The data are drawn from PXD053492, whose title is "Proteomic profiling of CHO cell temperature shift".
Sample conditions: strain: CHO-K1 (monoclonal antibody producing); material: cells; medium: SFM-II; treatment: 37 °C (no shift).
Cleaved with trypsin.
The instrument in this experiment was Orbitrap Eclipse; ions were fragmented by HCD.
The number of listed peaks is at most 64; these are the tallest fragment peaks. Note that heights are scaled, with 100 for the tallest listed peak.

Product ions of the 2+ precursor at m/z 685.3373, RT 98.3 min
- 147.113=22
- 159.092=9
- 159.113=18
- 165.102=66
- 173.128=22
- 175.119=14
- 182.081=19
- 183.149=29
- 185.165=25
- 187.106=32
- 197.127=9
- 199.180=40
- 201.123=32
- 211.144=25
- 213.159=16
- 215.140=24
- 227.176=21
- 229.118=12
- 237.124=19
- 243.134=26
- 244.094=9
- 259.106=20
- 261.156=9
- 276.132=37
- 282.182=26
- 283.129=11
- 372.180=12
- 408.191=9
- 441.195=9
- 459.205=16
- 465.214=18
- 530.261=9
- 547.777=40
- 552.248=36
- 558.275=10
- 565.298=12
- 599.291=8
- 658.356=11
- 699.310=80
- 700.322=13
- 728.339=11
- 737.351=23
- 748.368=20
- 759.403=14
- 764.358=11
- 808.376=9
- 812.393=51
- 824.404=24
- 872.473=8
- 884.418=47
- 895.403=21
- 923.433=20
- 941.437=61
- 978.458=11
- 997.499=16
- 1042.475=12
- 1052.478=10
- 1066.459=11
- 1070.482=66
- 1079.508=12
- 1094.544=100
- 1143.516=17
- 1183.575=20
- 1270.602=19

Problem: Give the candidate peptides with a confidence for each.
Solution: VSLEEIFSGC(+57.02)TK (confidence 99%)

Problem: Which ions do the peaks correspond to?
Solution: 147.113 -> y1 | 159.113 -> a2 | 187.106 -> b2 | 282.182 -> b3-H2O | 408.191 -> y3 | 459.205 -> int(SLEE) | 465.214 -> y4 | 552.248 -> y5 | 558.275 -> b5 | 699.310 -> y6 | 812.393 -> y7 | 923.433 -> y8-H2O | 941.437 -> y8 | 1052.478 -> y9-H2O | 1070.482 -> y9 | 1183.575 -> y10 | 1270.602 -> y11
Apparently also in the isolation window: FQPLFGDFAAEK (2+), giving 276.132 -> b2 | 565.298 -> y5 | 737.351 -> y7 | 884.418 -> y8 | 997.499 -> y9 | 1094.544 -> y10